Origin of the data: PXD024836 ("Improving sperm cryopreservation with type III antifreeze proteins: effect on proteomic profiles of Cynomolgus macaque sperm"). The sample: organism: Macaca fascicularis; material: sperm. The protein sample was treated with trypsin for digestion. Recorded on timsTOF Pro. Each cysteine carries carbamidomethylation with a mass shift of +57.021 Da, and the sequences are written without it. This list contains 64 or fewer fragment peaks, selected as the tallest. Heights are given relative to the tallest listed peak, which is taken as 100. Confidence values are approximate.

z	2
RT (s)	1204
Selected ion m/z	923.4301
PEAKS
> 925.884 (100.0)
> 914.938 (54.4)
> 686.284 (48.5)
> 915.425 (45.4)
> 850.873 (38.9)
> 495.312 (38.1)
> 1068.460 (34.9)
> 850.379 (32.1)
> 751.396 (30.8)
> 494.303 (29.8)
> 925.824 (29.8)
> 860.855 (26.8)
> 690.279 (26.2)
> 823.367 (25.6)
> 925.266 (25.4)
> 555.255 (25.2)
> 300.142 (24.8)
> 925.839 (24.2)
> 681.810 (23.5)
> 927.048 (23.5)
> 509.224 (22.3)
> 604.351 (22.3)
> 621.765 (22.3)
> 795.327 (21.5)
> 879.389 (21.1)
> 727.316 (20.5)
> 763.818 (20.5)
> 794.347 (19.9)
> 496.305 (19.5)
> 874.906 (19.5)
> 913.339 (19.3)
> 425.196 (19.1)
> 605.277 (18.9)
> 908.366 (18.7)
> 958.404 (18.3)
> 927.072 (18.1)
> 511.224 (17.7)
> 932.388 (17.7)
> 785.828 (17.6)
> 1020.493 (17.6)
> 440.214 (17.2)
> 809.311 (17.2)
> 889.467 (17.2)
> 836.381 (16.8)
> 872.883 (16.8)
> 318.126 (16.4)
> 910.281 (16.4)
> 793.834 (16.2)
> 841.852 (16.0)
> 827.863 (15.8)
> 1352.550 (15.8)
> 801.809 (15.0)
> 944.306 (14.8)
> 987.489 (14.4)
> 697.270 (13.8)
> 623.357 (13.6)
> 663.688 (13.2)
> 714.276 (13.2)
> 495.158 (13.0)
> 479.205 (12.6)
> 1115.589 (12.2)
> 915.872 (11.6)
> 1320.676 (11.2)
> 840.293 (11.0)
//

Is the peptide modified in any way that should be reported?
No, none.

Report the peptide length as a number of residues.
Peptide length = 15 residues.

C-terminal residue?
K (lysine).

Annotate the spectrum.
b4 (440.214), y4 (494.303), a6 (686.284), b6-NH3 (697.270), b6 (714.276), y6 (751.396), b13++ (793.834), b14-NH3++ (841.852), b14++ (850.379), b14++ 13C (850.873), y14++ (874.906), b8 (958.404), b11 (1352.550)

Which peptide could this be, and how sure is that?
- PNLDNCPFHEQPHLK (prob. 99%)